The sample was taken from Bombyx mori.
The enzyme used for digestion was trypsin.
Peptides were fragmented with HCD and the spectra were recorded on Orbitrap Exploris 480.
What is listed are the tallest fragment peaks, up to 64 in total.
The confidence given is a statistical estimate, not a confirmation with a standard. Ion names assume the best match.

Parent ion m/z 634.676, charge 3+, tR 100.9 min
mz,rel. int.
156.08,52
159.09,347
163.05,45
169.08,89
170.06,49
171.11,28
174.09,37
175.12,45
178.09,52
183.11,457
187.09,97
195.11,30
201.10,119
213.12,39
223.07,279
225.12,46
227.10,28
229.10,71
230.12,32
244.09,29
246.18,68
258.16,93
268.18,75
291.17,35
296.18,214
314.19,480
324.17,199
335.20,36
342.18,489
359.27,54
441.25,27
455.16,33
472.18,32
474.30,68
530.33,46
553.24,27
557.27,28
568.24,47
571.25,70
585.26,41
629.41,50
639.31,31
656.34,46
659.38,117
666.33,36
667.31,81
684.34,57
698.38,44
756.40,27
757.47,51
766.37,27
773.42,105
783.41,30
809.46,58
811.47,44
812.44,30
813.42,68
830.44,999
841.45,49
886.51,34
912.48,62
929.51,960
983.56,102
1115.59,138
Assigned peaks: 171.11 = b2, 175.12 = y1, 530.33 = y4, 629.41 = y5, 756.40 = b7, 757.47 = y6, 886.51 = y7, 983.56 = y8
Top candidate: GITQLNEYPEQVELLR, 0.90
Modifications: none
Elemental formula: C84H136N22O28
Calculated monoisotopic mass: 1900.9894 Da
Share of listed intensity explained: 5%
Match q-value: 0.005
Organism: Bombyx mori
Observed mass: 1901.006 Da